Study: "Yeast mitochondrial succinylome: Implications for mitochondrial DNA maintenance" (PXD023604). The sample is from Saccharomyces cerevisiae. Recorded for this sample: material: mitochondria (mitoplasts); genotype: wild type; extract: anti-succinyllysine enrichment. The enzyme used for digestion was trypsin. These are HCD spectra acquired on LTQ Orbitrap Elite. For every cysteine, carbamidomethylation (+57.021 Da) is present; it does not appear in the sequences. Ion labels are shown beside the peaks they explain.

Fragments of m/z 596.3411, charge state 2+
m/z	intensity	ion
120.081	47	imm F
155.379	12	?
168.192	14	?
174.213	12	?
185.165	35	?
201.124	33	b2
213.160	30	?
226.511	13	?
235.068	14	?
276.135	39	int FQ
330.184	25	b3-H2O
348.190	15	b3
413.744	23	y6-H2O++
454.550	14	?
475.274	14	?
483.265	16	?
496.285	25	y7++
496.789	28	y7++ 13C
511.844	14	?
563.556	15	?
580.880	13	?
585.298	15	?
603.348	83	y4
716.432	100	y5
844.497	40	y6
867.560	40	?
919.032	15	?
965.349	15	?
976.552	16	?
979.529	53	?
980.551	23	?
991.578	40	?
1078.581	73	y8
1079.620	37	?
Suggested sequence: ISFQLSK[+100.0160]IR
Match probability: 99%
Runners-up: n/a
Mods: succinylation on K7
Error: +1.4 ppm
Share of listed intensity explained: 53%
Bonds covered: 5 of 8
Observed mass: 1190.668 Da
Order taken from the database: S6-R9